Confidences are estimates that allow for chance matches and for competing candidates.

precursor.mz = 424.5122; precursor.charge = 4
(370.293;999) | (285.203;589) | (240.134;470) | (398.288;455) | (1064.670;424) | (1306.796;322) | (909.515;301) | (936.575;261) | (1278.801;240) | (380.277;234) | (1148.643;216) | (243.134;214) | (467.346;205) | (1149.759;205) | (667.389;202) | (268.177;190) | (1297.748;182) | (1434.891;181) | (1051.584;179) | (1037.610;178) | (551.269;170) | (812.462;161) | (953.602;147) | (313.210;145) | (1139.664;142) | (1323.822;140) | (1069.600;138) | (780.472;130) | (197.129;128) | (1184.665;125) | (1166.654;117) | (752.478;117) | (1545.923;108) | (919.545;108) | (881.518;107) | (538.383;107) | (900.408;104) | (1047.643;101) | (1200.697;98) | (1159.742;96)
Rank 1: RKLPAVRDKIEKEL (very high, 99%)
Precursor error: -0.4 ppm
Intensity explained: 57%
Protein's organism: Caenorhabditis elegans
Order not fixed by the main ion series: R1-K2, A5-D8, I10-E11, E13-L14
Labelled peaks: 1200.697 = y10, 1297.748 = y11, 285.203 = b2, 398.288 = b3, 936.575 = b8, 1064.670 = b9, 1306.796 = b11, 1434.891 = b12, 243.134 = y2-H2O, 268.177 = b2-NH3, 380.277 = b3-H2O, 919.545 = b8-NH3, 1047.643 = b9-NH3, 1159.742 = b10-H2O, 1545.923 = b13-H2O, 370.293 = a3, 1278.801 = a11, 667.389 = internal PAVRDK

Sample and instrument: Derived from Caenorhabditis elegans. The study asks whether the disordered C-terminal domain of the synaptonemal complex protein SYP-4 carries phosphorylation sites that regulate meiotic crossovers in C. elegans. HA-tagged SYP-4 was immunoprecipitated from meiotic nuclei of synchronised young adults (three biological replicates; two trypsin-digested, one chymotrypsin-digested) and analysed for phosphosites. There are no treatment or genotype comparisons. Experimental condition: strain: syp-4::ha(ie29); gfp::cosa-1(meIs8); genotype: HA-tagged SYP-4, GFP-tagged COSA-1; material: meiotic nuclei from germline; time: young adult (48 hours after L1); medium: peptone-enriched nematode growth medium with E. coli OP50; treatment: bait: anti-HA antibody (SYP-4::HA); extract: anti-HA immunoprecipitation, in-gel digestion. Enzyme used for proteolysis: chymotrypsin.